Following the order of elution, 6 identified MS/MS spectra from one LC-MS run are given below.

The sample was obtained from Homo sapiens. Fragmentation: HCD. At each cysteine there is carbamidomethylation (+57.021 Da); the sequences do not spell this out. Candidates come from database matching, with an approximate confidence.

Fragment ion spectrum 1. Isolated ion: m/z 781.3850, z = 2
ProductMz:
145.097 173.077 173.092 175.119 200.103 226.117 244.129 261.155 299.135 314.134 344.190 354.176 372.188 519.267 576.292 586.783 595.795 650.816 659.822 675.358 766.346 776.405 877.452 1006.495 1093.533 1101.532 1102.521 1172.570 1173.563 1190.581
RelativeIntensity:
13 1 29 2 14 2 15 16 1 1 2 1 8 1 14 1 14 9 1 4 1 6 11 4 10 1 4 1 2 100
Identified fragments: 175.119: y1 +R; 519.267: y4 +NMV; 576.292: y5 +G; 675.358: y6 +V; 776.405: y7 +T; 877.452: y8 +T; 1006.495: y9 +E; 1093.533: y10 +S; 1190.581: y11 +P; 595.795: y11 2+; 659.822: y12 2+ +Q; 173.092: b2 +TA; 244.129: b3 +A; 372.188: b4 +Q; 1172.570: y11-H2O; 1173.563: y11-NH3; 586.783: y11-H2O 2+; 650.816: y12-H2O 2+; 226.117: b3-H2O; 354.176: b4-H2O; 145.097: a2; 344.190: a4; 200.103: AQ internal; 314.134: PSE internal
Top candidate: TAAQPSETTVGNMVR (0.99)
Mass error: -0.7 ppm | Backbone bonds with an ion: 11 of 14 | Residues whose order the peaks leave open: T1-A2, N12-V14

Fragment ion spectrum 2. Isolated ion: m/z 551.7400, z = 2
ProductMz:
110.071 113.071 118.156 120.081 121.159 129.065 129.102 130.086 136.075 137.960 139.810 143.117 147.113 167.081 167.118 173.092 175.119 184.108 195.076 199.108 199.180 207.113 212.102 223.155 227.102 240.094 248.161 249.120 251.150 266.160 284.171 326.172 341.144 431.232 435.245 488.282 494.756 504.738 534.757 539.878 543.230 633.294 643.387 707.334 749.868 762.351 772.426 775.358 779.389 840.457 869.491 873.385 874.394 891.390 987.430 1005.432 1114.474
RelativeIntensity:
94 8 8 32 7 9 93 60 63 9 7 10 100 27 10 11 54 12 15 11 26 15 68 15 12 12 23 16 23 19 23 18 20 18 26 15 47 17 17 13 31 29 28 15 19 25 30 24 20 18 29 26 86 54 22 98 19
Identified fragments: 147.113: y1 +K; 284.171: y2 +H; 431.232: y3 +F; 633.294: y5 +DS; 762.351: y6 +E; 891.390: y7 +E; 1005.432: y8 +N; 212.102: b2 +PN; 341.144: b3 +E; 129.102: y1-H2O; 130.086: y1-NH3; 266.160: y2-H2O; 873.385: y7-H2O; 987.430: y8-H2O; 195.076: b2-NH3; 184.108: a2; 543.230: precursor-NH3 2+; 110.071: imm(H); 120.081: imm(F)
Top candidate: PNEEDSFHK (0.90)
Mass error: -6.6 ppm | Backbone bonds with an ion: 7 of 8 | Residues whose order the peaks leave open: D5-S6

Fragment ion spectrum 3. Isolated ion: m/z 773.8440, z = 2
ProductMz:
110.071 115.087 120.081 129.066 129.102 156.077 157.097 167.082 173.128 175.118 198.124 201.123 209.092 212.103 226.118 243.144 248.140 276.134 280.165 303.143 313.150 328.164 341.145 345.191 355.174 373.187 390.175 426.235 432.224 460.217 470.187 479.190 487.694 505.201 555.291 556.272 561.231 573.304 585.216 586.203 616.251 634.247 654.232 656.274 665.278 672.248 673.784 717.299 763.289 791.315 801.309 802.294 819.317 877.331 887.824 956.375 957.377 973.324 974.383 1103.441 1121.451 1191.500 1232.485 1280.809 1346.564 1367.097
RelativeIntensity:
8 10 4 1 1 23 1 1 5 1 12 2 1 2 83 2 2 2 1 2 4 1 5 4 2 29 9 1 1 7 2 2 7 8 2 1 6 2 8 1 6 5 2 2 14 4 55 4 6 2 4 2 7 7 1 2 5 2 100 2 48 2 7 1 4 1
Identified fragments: 156.077: y1 +H; 303.143: y2 +F; 390.175: y3 +S; 505.201: y4 +D; 634.247: y5 +E; 763.289: y6 +E; 877.331: y7 +N; 974.383: y8 +P; 487.694: y8 2+; 1121.451: y9 +F; 561.231: y9 2+; 1346.564: y11 +PQ; 673.784: y11 2+; 717.299: y12 2+ +S; 201.123: b2 +LS; 426.235: b4 +PQ; 573.304: b5 +F; 956.375: y8-H2O; 1103.441: y9-H2O; 1232.485: y10-NH3; 616.251: y10-H2O 2+; 665.278: y11-NH3 2+; 280.165: b3-H2O; 555.291: b5-H2O; 556.272: b5-NH3; 173.128: a2; 198.124: PQ-CO internal; 212.103: PN internal; 226.118: PQ internal; 248.140: QF-CO internal; 276.134: QF internal; 313.150: SPQ internal; 341.145: PNE internal; 373.187: PQF internal; 460.217: SPQF internal; 470.187: PNEE internal; 585.216: PNEED internal; 672.248: PNEEDS internal; 110.071: imm(H); 120.081: imm(F)
Top candidate: LSPQFPNEEDSFH (0.99)
Mass error: -0.1 ppm | Backbone bonds with an ion: 11 of 12 | Residues whose order the peaks leave open: P3-Q4

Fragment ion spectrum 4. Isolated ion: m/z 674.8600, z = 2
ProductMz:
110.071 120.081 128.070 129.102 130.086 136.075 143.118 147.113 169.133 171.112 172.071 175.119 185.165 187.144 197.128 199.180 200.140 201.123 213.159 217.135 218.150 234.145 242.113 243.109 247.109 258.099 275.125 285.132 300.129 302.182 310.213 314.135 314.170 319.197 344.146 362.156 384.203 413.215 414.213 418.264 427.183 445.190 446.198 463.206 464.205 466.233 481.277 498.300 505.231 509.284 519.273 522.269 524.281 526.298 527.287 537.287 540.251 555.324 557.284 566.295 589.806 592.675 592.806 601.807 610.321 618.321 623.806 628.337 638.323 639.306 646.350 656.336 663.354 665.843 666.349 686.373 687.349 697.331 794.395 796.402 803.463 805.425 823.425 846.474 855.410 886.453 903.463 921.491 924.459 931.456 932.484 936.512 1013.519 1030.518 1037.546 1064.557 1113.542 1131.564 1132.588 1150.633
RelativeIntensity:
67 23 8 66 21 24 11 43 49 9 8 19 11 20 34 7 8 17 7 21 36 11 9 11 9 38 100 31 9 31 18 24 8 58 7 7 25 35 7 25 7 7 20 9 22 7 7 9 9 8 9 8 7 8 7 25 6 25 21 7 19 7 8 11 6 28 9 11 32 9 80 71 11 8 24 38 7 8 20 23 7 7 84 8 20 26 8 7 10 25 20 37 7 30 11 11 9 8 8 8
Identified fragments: 147.113: y1 +K; 218.150: y2 +A; 319.197: y3 +T; 418.264: y4 +V; 555.324: y5 +H; 686.373: y6 +M; 823.425: y7 +H; 936.512: y8 +I; 1064.557: y9 +Q; 589.806: y10 2+ +N; 618.321: y11 2+ +G; 171.112: b2 +LG; 413.215: b4 +NQ; 526.298: b5 +I; 663.354: b6 +H; 794.395: b7 +M; 931.456: b8 +H; 466.233: b8 2+; 1030.518: b9 +V; 1131.564: b10 +T; 566.295: b10 2+; 601.807: b11 2+ +A; 129.102: y1-H2O; 130.086: y1-NH3; 200.140: y2-H2O; 201.123: y2-NH3; 805.425: y7-H2O; 524.281: y9-NH3 2+; 557.284: b10-H2O 2+; 592.806: b11-H2O 2+; 143.118: a2; 498.300: a5; 903.463: a8; 666.349: precursor-NH3 2+; 300.129: GNQ internal; 505.231: HMHV internal; 110.071: imm(H)
Top candidate: LGNQIHMHVTAK (0.99)
Mass error: -2.0 ppm | Backbone bonds with an ion: 11 of 11 | Residues whose order the peaks leave open: none

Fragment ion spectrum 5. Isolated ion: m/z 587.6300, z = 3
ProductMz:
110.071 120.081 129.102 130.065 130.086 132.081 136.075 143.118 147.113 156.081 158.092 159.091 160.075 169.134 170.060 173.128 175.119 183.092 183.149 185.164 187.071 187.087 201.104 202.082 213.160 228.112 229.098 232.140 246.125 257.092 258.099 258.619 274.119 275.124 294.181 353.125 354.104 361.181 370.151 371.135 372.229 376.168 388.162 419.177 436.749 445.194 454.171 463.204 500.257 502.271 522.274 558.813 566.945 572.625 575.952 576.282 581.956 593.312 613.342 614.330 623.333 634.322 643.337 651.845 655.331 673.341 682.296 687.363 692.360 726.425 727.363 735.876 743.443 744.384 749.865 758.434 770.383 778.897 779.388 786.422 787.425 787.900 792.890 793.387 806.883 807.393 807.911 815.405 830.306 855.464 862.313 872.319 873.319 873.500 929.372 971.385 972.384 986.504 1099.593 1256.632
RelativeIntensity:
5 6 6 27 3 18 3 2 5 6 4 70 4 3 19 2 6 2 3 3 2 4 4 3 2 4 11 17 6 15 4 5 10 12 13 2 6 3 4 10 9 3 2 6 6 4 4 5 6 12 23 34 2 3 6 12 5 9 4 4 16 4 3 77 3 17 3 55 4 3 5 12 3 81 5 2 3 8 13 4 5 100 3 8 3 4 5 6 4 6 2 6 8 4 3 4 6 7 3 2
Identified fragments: 361.181: y3 +REG; 743.443: y6 +LIR; 372.229: y6 2+; 436.749: y7 2+ +E; 502.271: y8 2+ +M; 558.813: y9 2+ +L; 623.333: y10 2+ +E; 651.845: y11 2+ +G; 687.363: y12 2+ +A; 744.384: y13 2+ +N; 787.900: y14 2+ +S; 274.119: b2 +WS; 388.162: b3 +N; 778.897: b13 2+; 187.071: y2-H2O; 500.257: y4-NH3; 613.342: y5-NH3; 726.425: y6-NH3; 855.464: y7-NH3; 986.504: y8-NH3; 1099.593: y9-NH3; 614.330: y10-H2O 2+; 643.337: y11-NH3 2+; 735.876: y13-NH3 2+; 779.388: y14-NH3 2+; 370.151: b3-H2O; 371.135: b3-NH3; 770.383: b13-NH3 2+; 246.125: a2; 581.956: precursor-NH3 3+; 202.082: SN internal; 159.091: imm(W)
Top candidate: WSNAGELMELIRREG (0.99)
Mass error: +0.4 ppm | Backbone bonds with an ion: 11 of 14 | Residues whose order the peaks leave open: L10-R12, E14-G15

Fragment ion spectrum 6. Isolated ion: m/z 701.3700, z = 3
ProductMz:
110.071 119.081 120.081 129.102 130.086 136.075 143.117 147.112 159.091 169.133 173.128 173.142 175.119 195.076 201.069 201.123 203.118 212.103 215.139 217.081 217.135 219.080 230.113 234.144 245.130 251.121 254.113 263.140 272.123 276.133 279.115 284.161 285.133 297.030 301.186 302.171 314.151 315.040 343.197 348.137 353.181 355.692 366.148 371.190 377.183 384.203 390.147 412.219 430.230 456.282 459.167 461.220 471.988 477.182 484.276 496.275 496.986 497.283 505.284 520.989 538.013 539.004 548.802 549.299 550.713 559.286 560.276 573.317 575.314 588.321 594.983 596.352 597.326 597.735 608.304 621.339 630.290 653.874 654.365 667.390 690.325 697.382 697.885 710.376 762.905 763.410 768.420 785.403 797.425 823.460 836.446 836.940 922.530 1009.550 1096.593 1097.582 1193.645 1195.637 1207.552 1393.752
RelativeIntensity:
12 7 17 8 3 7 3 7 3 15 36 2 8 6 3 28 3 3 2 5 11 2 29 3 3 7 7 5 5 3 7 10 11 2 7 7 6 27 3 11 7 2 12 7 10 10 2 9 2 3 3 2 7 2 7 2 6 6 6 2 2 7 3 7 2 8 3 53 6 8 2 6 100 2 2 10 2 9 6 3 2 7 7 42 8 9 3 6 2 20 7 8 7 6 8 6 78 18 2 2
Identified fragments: 175.119: y1 +R; 203.118: y3 2+ +MV; 573.317: y5 +PA; 710.376: y6 +H; 355.692: y6 2+; 823.460: y7 +I; 922.530: y8 +V; 505.284: y9 2+ +S; 1096.593: y10 +S; 548.802: y10 2+; 1193.645: y11 +P; 597.326: y11 2+; 653.874: y12 2+ +I; 1393.752: y13 +S; 697.382: y13 2+; 762.905: y14 2+ +M; 836.446: y15 2+ +F; 201.123: b2 +SL; 302.171: b3 +T; 430.230: b4 +Q; 496.275: y9-H2O 2+; 588.321: y11-H2O 2+; 284.161: b3-H2O; 412.219: b4-H2O; 559.286: b5-H2O; 560.276: b5-NH3; 690.325: b6-H2O; 173.128: a2; 201.069: MS-H2O internal; 212.103: TQ-H2O internal; 215.139: LT internal; 219.080: MS internal; 230.113: TQ internal; 251.121: FM-CO internal; 254.113: PSS-H2O internal; 272.123: PSS internal; 276.133: QF internal; 279.115: FM internal; 343.197: LTQ internal; 348.137: FMS-H2O internal; 366.148: FMS internal; 371.190: PSSV internal; 377.183: TQF internal; 484.276: PSSVI internal; 621.339: PSSVIH internal; 110.071: imm(H); 120.081: imm(F); 549.299: y10 2+ iso1; 697.885: y13 2+ iso1; 763.410: y14 2+ iso1
Top candidate: SLTQFMSIPSSVIHPAMVR picked at isotope +1 (0.90)
Backbone bonds with an ion: 15 of 18 | Residues whose order the peaks leave open: S1-L2, P15-A16, M17-V18